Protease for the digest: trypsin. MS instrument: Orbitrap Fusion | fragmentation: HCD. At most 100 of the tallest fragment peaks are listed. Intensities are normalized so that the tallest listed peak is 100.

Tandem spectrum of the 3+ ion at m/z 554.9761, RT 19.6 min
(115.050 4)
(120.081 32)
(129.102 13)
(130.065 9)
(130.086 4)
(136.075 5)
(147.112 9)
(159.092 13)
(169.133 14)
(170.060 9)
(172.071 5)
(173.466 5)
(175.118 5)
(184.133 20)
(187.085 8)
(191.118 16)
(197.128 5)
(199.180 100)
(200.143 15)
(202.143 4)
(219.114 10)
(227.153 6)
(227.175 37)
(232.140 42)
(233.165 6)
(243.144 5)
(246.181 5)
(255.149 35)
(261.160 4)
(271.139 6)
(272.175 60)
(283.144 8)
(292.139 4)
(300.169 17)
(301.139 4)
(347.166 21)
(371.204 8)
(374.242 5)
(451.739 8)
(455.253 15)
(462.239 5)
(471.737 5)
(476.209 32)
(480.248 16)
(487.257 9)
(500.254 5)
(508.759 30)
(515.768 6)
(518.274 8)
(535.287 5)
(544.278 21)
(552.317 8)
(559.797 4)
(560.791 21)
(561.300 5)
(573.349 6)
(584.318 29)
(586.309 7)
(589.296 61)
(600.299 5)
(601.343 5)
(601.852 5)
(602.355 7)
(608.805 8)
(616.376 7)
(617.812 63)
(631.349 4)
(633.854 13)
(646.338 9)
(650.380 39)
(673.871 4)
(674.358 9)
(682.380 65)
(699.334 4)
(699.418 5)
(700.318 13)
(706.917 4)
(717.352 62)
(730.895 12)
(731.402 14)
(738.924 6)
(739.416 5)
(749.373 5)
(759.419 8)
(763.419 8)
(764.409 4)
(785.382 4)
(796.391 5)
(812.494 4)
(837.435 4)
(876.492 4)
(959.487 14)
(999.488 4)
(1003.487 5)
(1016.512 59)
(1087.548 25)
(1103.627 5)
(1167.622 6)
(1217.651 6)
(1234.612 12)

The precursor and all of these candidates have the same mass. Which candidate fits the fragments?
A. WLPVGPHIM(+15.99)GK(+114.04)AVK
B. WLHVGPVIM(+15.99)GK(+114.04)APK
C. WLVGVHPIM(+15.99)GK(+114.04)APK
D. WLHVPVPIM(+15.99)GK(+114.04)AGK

A, WLPVGPHIM(+15.99)GK(+114.04)AVK. Matched b and y ions: 11 for A, 4 for B, 4 for C and 4 for D.

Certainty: very high
Fragment ions:
| m/z | ion |
|---|---|
| 129.102 | y1-H2O |
| 130.086 | y1-NH3 |
| 147.112 | y1 |
| 159.092 | imm W |
| 246.181 | y2 |
| 272.175 | a2 |
| 300.169 | b2 |
| 455.253 | y12+++ |
| 552.317 | y10-CH4SO++ |
| 584.318 | y10++ |
| 601.852 | y11-CH4SO++ |
| 602.355 | y11-CH4SO++ 13C |
| 616.376 | y5 |
| 633.854 | y11++ |
| 650.380 | y12-CH4SO++ |
| 673.871 | y12-NH3++ |
| 682.380 | y12++ |
| 699.418 | y6-CH4SO |
| 706.917 | y13-CH4SO++ |
| 738.924 | y13++ |
| 763.419 | y6 |
| 812.494 | y7-CH4SO |
| 876.492 | y7 |
| 1103.627 | y10-CH4SO |
| 1167.622 | y10 |